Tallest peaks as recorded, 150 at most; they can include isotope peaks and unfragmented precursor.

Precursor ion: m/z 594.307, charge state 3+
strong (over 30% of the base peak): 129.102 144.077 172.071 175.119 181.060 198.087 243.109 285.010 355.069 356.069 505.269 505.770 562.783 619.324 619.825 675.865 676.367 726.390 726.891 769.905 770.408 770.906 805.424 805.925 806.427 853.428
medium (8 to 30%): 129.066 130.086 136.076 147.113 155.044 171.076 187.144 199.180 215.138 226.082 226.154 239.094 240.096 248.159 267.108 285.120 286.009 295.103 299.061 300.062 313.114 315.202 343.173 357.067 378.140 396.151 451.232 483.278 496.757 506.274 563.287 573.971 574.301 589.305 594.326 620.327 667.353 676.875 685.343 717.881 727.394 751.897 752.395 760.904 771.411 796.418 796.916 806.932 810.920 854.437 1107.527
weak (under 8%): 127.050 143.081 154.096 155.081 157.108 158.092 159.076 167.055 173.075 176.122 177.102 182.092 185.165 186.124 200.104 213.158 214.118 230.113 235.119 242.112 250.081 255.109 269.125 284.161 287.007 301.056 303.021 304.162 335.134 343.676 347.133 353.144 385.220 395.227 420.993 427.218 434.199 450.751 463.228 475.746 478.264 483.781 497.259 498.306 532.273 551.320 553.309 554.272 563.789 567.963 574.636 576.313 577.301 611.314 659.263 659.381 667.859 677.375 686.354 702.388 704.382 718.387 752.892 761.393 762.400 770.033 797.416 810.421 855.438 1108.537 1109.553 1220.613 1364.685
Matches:
* [Carbamyl]-QASTLIDRPAPHFER | almost certain, 99%
Modifications: carbamylation on the N-terminus
Calculated monoisotopic mass: 1779.9016 Da
Intensity explained: 65%
Backbone bonds with an ion: 12 of 14
Protein: Band 4.1-like protein 2 (EPB41L2, O43491)
Taxon: Homo sapiens
Measured neutral mass: 1779.899 Da
Residues whose order the peaks leave open: P9-A10, P11-H12
Peak labels: a1 (144.077); y1-H2O (157.108); y1-NH3 (158.092); internal AS (159.076); b1 (172.071); b1 13C (173.075); y1 (175.119); y1 13C (176.122); internal TL-CO (187.144); internal TL (215.138); b2-NH3 (226.082); internal PH (235.119); b2 (243.109); y2 (304.162); b3-NH3 (313.114); y5++ (343.173); y5++ 13C (343.676); internal IDR (385.220); y7++ (427.218); y3-NH3 (434.199); y3 (451.232); y8-NH3++ (496.757); y8-NH3++ 13C (497.259); internal LIDR (498.306); y8++ (505.269); y8++ 13C (505.770); y8++ 13C2 (506.274); y9-NH3++ (554.272); y9++ (562.783); y9++ 13C (563.287); y9++ 13C2 (563.789); y10++ (619.324); y10++ 13C (619.825); y10++ 13C2 (620.327); y11-NH3++ (667.353); y11-NH3++ 13C (667.859); y11++ (675.865); y11++ 13C (676.367); y11++ 13C2 (676.875); y11++ 13C3 (677.375); y5 (685.343); y12-NH3++ (717.881); y12-NH3++ 13C (718.387); y12++ (726.390); y12++ 13C (726.891); y12++ 13C2 (727.394); y13-H2O++ (760.904); y13-NH3++ (761.393); y13++ (769.905); y13++ 13C (770.408); y13++ 13C2 (770.906); y13++ 13C3 (771.411); y14-H2O++ (796.418); y14-NH3++ (796.916); y14-NH3++ 13C (797.416); y14++ (805.424); y14++ 13C (805.925); y14++ 13C2 (806.427); y14++ 13C3 (806.932); y7 (853.428); y7 13C (854.437); y7 13C2 (855.438); y9-NH3 (1107.527); y9-NH3 13C (1108.537); y10-NH3 (1220.613)

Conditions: The sample originates from Homo sapiens. Experimental condition: material: lung tissue; clinical group: lung squamous cell carcinoma tumor; method: label-free LC-MS/MS, Q Exactive, basic reversed-phase fractionation; fraction: bRPLC fraction 02. Proteins were subjected to digestion with trypsin. Fragmentation method: HCD.